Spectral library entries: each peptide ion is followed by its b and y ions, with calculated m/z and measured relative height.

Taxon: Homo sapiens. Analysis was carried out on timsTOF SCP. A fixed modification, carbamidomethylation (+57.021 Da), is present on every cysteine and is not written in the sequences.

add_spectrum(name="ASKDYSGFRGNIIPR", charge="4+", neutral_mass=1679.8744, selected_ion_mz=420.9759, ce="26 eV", peaks=[(272.172,793,"y2"),(287.171,793,"b3"),(385.256,246,"y3"),(402.198,626,"b4"),(413.256,634,"y7++"),(486.791,595,"y8++"),(498.340,373,"y4"),(515.301,595,"y9++"),(558.817,357,"y10++"),(592.278,484,"b11++"),(612.383,365,"y5"),(640.349,571,"y11++"),(669.404,206,"y6"),(697.862,999,"y12++"),(761.910,516,"y13++")])

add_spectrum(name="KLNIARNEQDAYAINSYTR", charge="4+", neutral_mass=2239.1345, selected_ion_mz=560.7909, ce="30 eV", peaks=[(276.167,386,"y2"),(320.656,848,"y5++"),(356.229,151,"b3"),(439.230,277,"y3"),(526.262,839,"y4"),(534.301,504,"b9++"),(591.815,613,"b10++"),(627.333,999,"b11++"),(640.305,344,"y5"),(651.310,487,"y11++"),(708.865,453,"b12++"),(744.384,160,"b13++"),(753.389,487,"y6"),(824.426,621,"y7")])

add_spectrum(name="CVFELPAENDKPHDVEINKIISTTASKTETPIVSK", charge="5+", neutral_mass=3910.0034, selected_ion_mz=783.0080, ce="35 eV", peaks=[(234.145,163,"y2"),(260.106,999,"b2"),(333.213,287,"y3"),(407.175,573,"b3"),(536.217,201,"b4"),(543.350,372,"y5"),(631.354,596,"y12++"),(644.398,643,"y6"),(649.301,573,"b5"),(681.877,759,"y13++"),(773.440,201,"y7"),(781.935,318,"y15++"),(874.488,364,"y8"),(1089.615,194,"y10"),(1160.652,380,"y11")])

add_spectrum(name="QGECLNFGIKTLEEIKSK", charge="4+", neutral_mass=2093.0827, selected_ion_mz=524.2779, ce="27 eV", peaks=[(234.145,828,"y2"),(315.130,842,"b3"),(362.240,999,"y3"),(474.274,657,"y8++"),(475.161,400,"b4"),(475.324,128,"y4"),(588.245,500,"b5"),(604.366,985,"y5"),(623.374,657,"y11++"),(624.806,742,"b11++"),(696.909,757,"y12++"),(702.288,485,"b6"),(733.409,357,"y6"),(753.930,685,"y13++"),(846.493,485,"y7"),(947.541,699,"y8")])

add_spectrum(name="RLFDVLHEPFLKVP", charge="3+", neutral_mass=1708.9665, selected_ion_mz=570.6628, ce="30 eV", peaks=[(343.234,432,"y3"),(415.245,242,"y7++"),(417.261,204,"b3"),(441.253,999,"b7++"),(505.775,432,"b8++"),(532.288,87,"b4"),(554.301,247,"b9++"),(627.835,524,"b10++"),(631.356,373,"b5"),(684.377,344,"b11++"),(744.440,218,"b6"),(748.425,412,"b12++"),(797.959,369,"b13++"),(829.482,247,"y7"),(881.499,238,"b7"),(966.541,238,"y8"),(1010.542,184,"b8")])

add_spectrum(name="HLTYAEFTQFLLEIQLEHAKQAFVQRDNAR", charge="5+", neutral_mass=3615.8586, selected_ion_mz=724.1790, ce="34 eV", peaks=[(251.150,244,"b2"),(360.199,475,"y3"),(380.196,707,"y6++"),(475.226,755,"y4"),(482.232,743,"b8++"),(515.261,609,"b4"),(586.298,280,"b5"),(666.860,670,"y11++"),(702.379,731,"y12++"),(715.341,353,"b6"),(770.908,658,"y13++"),(835.430,707,"y14++"),(891.972,634,"y15++"),(963.457,122,"b8"),(1012.543,999,"y17++"),(1238.584,500,"b10")])